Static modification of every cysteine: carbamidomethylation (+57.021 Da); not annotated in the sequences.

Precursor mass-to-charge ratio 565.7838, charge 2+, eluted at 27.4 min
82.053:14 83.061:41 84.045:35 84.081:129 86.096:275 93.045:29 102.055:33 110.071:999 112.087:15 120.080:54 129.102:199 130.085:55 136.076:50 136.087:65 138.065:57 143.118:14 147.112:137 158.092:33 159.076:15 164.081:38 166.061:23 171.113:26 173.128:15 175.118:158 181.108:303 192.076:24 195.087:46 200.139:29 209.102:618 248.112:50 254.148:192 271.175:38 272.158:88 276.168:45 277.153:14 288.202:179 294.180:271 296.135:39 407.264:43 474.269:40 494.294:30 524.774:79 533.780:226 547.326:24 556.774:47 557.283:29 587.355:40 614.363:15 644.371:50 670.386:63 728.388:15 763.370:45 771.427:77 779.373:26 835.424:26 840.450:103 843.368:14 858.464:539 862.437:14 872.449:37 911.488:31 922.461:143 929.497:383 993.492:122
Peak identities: 175.118 y1, 288.202 y2, 474.269 y4, 587.355 y5, 294.180 y5²⁺, 835.424 y7, 922.461 y8, 993.492 y9, 209.102 b2, 296.135 b3, 843.368 b8, 158.092 y1-NH3, 271.175 y2-NH3, 670.386 y6-CH4SO, 858.464 y8-CH4SO, 929.497 y9-CH4SO, 181.108 a2, 533.780 parent-CH4SO²⁺, 556.774 parent-H2O²⁺, 143.118 internal-LG-CO, 159.076 internal-AS, 171.113 internal-LG, 84.045 immonium E-H2O, 86.096 immonium L/I, 102.055 immonium E, 110.071 immonium H, 112.087 immonium R-NH3
First choice: HASTM[Oxidation]LGELR, very high
Modifications: oxidation on M5; Elemental formula: C46H79N15O16S; Theoretical neutral mass: 1129.5550 Da; Mass error: -1.7 ppm; Cleavages seen: 7 of 9; Protein: Vacuolar protein sorting-associated protein 35 (MEDL_10912, A0A8S3QNE7); Location: 47-56; Stretches of unproven order: T4-M5, G7-E8

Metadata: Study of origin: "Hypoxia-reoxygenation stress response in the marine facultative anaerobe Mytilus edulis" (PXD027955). The sample was taken from Mytilus edulis. Experimental condition: material: digestive gland mitochondria; extract: phosphoprotein enrichment; treatment: hypoxia-reoxygenation (10 min anoxia, 15 min reoxygenation). Peptides were produced with trypsin as the protease. Analysis was carried out on Q Exactive.